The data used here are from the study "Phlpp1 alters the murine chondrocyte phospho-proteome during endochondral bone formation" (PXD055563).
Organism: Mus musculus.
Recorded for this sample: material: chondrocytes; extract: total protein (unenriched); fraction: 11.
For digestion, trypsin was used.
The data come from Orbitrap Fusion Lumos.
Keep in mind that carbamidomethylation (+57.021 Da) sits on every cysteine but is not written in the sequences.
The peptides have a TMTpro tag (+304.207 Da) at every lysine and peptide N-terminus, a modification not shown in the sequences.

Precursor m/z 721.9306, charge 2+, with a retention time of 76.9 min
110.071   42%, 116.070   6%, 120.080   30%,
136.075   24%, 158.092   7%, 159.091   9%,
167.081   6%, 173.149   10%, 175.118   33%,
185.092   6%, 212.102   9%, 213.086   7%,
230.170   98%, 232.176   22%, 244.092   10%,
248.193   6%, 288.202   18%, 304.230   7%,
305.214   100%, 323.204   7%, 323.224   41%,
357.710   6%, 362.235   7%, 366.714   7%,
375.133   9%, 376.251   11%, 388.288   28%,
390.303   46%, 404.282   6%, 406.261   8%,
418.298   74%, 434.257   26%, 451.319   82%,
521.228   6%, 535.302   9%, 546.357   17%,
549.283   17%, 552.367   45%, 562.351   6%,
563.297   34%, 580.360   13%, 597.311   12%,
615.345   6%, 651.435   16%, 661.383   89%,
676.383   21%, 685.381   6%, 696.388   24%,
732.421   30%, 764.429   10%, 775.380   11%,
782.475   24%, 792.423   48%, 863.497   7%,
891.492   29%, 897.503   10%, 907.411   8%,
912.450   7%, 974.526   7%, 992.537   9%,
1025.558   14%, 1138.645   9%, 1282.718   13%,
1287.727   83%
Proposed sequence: LQDMVTK
Match probability: 0.99
Could also be: n/a
Modified residues: only the fixed ones; Share of listed intensity explained: 44%; Bonds covered: 6 of 6; Observed mass: 1441.847 Da; Residues whose order the peaks leave open: none
Annotated peaks: y(1) 451.319, y(2) 552.367, y(3) 651.435, y(4) 782.475, y(5) 897.503, y(6) 1025.558, b(1) 418.298, b(2) 546.357, b(3) 661.383, b(4) 792.423, b(5) 891.492, b(6) 992.537, b(6)-H2O 974.526, a(1) 390.303, a(4) 764.429, a(5) 863.497, int QDM 375.133, cleaved tag 305.214